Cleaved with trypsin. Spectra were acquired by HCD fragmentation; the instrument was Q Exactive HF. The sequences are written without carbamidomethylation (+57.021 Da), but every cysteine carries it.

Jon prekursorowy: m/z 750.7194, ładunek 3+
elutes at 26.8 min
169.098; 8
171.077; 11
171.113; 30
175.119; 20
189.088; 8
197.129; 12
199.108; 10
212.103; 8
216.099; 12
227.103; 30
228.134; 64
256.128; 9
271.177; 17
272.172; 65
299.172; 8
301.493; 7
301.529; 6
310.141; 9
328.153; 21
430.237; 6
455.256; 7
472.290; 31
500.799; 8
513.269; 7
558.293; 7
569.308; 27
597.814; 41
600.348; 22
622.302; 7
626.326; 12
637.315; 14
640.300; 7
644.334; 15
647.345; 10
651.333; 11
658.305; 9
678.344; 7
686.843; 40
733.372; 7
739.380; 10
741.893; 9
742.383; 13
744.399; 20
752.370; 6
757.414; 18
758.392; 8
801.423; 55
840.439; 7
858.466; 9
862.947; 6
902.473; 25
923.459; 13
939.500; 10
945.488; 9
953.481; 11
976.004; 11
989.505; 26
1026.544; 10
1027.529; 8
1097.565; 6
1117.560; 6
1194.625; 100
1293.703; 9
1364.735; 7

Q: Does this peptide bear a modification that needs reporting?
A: No modification to report.

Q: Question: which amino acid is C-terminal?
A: Arginine, i.e. R.

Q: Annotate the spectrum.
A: y1 at 175.119; b2-NH3 at 199.108; internal-TGG at 216.099; y4-NH3²⁺ at 228.134; y4-NH3 at 455.256; y4 at 472.290; b12-H2O²⁺ at 558.293; y6 at 600.348; b7-H2O at 626.326; b7 at 644.334; y8 at 744.399; b8 at 757.414; y9 at 801.423; b9 at 858.466; y10 at 902.473; b10 at 945.488; y11 at 989.505; y12 at 1117.560

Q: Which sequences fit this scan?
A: KSQGGSVLTSTSQSTGGSGAPTVR
Confidence: almost certain

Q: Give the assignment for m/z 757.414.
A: Assignment for m/z 757.414: b8, i.e. the first 8 residues (KSQGGSVL), charge 1+.

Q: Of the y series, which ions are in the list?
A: y1, y4, y6, y8, y9, y10, y11 and y12.

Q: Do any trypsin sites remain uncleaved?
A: 1 missed: after K1.

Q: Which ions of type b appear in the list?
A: b7, b8, b9 and b10.